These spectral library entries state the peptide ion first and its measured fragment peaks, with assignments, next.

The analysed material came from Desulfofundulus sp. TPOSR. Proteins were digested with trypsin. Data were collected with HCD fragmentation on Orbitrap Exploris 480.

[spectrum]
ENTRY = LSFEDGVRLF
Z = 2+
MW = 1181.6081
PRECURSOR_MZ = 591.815
ProductMz,Int.,ion
102.056,22,Imm-E
109.170,24,
109.869,17,
113.332,16,
118.841,23,
120.081,975,Imm-F
125.108,33,
129.103,19,
145.793,13,
155.120,39,
157.135,31,
166.087,48,y1
173.130,260,a2
183.114,37,b2-H2O
197.131,22,
201.124,316,b2
207.114,194,SF-CO internal
228.984,13,
229.121,20,
235.108,83,SF internal
235.350,15,
249.125,225,FE-CO internal
252.465,17,
254.151,27,
277.120,165,FE internal
279.173,33,y2
296.172,18,
313.201,17,GVR internal
330.184,157,b3-H2O
364.153,54,SFE internal
392.148,56,FED internal
418.240,17,
428.225,19,DGVR internal
435.273,164,y3
444.299,15,
449.245,23,
452.728,14,b8(2+)
479.183,18,SFED internal
491.755,67,y8(2+)
511.341,14,
534.345,70,y4
534.429,15,
539.262,18,
670.354,21,
688.370,33,
704.344,31,
706.392,999,y6
791.366,24,
817.427,137,y7-H2O
824.488,21,
835.228,25,
835.435,824,y7
845.414,25,
904.454,53,b8
946.489,19,
953.535,46,
964.488,18,y8-H2O
982.247,34,
982.505,706,y8
1051.525,99,y9-H2O
1069.238,17,
1069.322,13,
1069.536,690,y9
1079.515,68,
Probability: 0.99

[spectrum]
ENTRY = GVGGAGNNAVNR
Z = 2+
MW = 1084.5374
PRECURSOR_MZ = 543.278
ProductMz,Int.,ion
103.276,37,
115.051,31,GG internal
129.103,979,a2
141.067,60,
155.119,34,
157.098,252,b2
169.098,50,
175.120,128,y1
183.114,36,
186.088,107,NA internal
212.105,36,
214.120,58,b3
215.116,37,
240.100,49,
240.134,28,
243.111,135,AGN internal
243.145,34,a4
271.143,36,b4
272.138,41,y2-NH3
283.144,41,
289.162,172,y2
297.158,28,
314.185,141,a5
340.129,51,
342.179,44,b5
357.152,32,AGNN internal
371.205,30,y3-NH3
388.232,188,y3
399.701,42,y8-NH3(2+)
408.210,31,y8(2+)
447.712,30,
454.170,42,
456.231,52,
456.721,57,y10-NH3(2+)
459.271,218,y4
460.268,34,
465.233,57,y10(2+)
517.245,48,
525.211,28,
525.764,65,
534.304,140,
534.773,65,
535.292,32,
556.285,28,y5-NH3
560.284,38,
573.312,281,y5
630.312,145,
659.349,60,
670.323,33,y6-NH3
687.358,228,y6
727.353,71,y7-NH3
730.390,80,
731.360,56,
744.378,718,y7
744.549,39,
767.356,31,
815.418,194,y8
859.430,299,
872.435,186,y9
873.426,43,
899.430,35,
912.439,68,y10-NH3
929.459,999,y10
958.502,131,
Probability: 0.99